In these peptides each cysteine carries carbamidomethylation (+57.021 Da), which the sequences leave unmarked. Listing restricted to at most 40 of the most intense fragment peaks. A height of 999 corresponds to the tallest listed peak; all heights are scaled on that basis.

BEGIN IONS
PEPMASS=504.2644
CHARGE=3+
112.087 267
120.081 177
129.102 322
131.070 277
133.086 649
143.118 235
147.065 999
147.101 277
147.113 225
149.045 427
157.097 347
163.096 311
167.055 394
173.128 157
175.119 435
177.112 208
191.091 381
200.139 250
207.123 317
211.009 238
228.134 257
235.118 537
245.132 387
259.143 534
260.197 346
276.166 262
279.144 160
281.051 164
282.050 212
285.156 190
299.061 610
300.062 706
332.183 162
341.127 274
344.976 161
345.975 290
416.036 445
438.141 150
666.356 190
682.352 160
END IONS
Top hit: no peptide assigned

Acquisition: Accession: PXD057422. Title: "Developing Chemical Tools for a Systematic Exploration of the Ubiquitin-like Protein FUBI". Species of origin: Homo sapiens. Sample details: strain: HEK293T; material: cell lysate pulldown; extract: neutravidin affinity pulldown. Digest: trypsin. Tandem mass spectra were obtained on Orbitrap Exploris 480. These are deconvoluted peaks, so an ion of higher charge, the precursor included, can appear at its 1+ m/z.